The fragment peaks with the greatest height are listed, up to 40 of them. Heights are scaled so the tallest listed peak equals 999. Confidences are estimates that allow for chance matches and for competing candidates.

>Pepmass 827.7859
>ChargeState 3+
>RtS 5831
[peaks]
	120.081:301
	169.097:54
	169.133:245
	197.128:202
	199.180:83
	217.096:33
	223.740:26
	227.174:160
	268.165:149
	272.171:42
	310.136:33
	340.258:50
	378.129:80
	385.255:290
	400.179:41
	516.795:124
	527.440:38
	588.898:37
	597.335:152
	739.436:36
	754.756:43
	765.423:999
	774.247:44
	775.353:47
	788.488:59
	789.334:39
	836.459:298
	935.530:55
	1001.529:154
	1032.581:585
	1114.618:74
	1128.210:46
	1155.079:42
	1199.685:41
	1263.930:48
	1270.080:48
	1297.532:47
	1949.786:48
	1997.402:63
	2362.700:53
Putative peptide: LLLQGVDFDLFSTPVAPAPDLPR, high, 99%
PTMs: none
Molecular formula: C116H181N27O33
Theoretical neutral mass: 2480.3315 Da
Precursor error: +1.8 ppm
Explained intensity: 83%
Bonds covered: 12 of 22
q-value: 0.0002
Residues the ladder does not order: Q4-D7, F8-D9, F11-T13, P17-A18, P19-D20, P22-R23
Peak labels:
- 272.171: y2
- 385.255: y3
- 597.335: y5
- 765.423: y7
- 836.459: y8
- 935.530: y9
- 1032.581: y10
- 516.795: y10^2
- 227.174: b2
- 340.258: b3
- 739.436: b7
- 1001.529: b9
- 1114.618: b10
- 199.180: a2
- 169.097: int(AP)
- 169.133: int(PV-CO)
- 197.128: int(PV)
- 268.165: int(PVA)
- 378.129: int(DFD)
- 400.179: int(QGVD)
- 120.081: F immonium

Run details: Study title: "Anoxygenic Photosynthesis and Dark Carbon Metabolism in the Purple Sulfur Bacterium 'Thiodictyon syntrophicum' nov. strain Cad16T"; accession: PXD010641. Organism: Candidatus Thiodictyon syntrophicum str. Cad16. Experimental condition: strain: Cad16T; genome: GCA_002813775.1; material: cells from in situ dialysis bag culture; medium: autotrophic Pfennig's medium II; setting: Lake Cadagno chemocline, in situ. The enzyme used for digestion was trypsin. Data were collected with HCD fragmentation on Q Exactive.